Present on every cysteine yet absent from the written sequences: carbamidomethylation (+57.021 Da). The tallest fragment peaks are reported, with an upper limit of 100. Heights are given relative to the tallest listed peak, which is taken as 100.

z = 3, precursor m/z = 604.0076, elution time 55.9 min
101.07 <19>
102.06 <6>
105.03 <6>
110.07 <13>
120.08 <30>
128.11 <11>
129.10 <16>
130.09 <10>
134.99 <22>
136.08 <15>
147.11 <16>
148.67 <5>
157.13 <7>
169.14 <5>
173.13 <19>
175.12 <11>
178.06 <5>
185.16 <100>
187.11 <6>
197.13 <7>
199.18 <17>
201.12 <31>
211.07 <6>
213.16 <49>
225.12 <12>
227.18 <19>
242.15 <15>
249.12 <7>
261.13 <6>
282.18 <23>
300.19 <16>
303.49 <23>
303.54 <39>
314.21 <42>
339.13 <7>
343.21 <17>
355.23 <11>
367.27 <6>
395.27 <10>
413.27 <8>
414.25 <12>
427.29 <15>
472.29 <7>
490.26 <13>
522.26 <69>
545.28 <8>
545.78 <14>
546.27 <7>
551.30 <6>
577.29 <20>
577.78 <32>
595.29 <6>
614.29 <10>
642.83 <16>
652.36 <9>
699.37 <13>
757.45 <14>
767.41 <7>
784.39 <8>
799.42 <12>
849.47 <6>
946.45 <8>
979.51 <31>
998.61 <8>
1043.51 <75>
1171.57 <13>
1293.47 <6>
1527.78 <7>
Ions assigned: {"101.07": "imm Q", "110.07": "imm H", "120.08": "imm F", "173.13": "internal SI-28", "175.12": "y_1", "185.16": "a_2", "187.11": "internal VS", "199.18": "internal IL-28", "201.12": "internal SI", "213.16": "b_2", "227.18": "internal IL", "242.15": "internal LQ", "282.18": "b_3-18", "300.19": "b_3", "314.21": "internal SIL", "343.21": "y_3", "355.23": "internal LLQ", "395.27": "b_4-18", "413.27": "b_4", "414.25": "y_4", "427.29": "internal SILL", "490.26": "y_9-64^2", "522.26": "y_9^2", "551.30": "y_5", "577.29": "y_10-18^2", "577.78": "y_10-17^2", "642.83": "y_11^2", "652.36": "y_6", "699.37": "y_12^2", "799.42": "y_14^2", "946.45": "y_8", "979.51": "y_9-64", "1043.51": "y_9", "1171.57": "y_10"}
Leading candidate: IVSILLQPFM[Oxidation]THAPAR [firm, 99%]
Elemental formula: C83H136N22O21S
Calculated mass: 1808.9971 Da
Matched intensity: 70%
Protein match: Methionine--tRNA ligase (metG, A0ABT6TER2)
Order not shown by the fragments: I1-V2, F9-M10, P14-A15

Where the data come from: This sample is of Cohnella sp. origin. Conditions of this sample: strain: 56 VKM B-36720; genome: JAZDQE000000000; material: culture supernatant (secretome); extract: in-gel tryptic digest. For digestion, trypsin was used. The fragmentation method was HCD, and the measurements were made on Q Exactive HF.